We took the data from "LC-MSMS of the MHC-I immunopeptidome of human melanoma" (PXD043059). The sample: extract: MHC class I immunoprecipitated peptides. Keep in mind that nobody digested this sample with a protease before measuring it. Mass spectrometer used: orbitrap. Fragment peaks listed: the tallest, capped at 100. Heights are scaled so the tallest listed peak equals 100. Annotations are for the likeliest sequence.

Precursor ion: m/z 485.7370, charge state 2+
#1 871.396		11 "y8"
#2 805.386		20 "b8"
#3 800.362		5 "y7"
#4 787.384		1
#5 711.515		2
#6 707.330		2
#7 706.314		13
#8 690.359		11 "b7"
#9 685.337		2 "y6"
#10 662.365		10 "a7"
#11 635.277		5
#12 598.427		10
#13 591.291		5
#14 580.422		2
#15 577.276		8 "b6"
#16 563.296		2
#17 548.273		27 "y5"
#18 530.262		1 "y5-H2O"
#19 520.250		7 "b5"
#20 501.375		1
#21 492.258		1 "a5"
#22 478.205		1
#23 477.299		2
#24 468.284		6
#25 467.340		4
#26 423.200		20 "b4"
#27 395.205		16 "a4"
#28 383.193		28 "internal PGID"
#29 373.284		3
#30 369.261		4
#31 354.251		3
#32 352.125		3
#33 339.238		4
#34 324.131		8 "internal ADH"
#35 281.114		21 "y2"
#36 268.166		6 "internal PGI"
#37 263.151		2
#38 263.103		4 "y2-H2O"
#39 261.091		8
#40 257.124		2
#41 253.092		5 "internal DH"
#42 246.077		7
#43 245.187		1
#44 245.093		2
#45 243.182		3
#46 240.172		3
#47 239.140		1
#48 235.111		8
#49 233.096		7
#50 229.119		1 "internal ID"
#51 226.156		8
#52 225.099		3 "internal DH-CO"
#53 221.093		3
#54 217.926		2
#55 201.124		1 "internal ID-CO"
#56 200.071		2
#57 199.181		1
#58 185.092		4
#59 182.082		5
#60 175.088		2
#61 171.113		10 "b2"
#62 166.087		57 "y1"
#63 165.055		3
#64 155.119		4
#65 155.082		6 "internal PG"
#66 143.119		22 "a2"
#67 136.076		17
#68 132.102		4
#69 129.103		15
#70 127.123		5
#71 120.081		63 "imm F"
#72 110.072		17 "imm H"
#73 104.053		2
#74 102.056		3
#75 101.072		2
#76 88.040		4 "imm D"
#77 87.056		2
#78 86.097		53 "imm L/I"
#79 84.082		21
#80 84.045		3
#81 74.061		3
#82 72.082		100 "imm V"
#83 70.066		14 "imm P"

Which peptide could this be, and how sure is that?
VADHPGIDF (confidence 99%)

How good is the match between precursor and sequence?
The mass error is +4.0 ppm, as the calculated m/z is 485.7351.

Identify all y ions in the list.
y1, y2, y5, y6, y7 and y8.

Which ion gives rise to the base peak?
The m/z 72.082 peak is imm V, meaning the immonium ion of valine.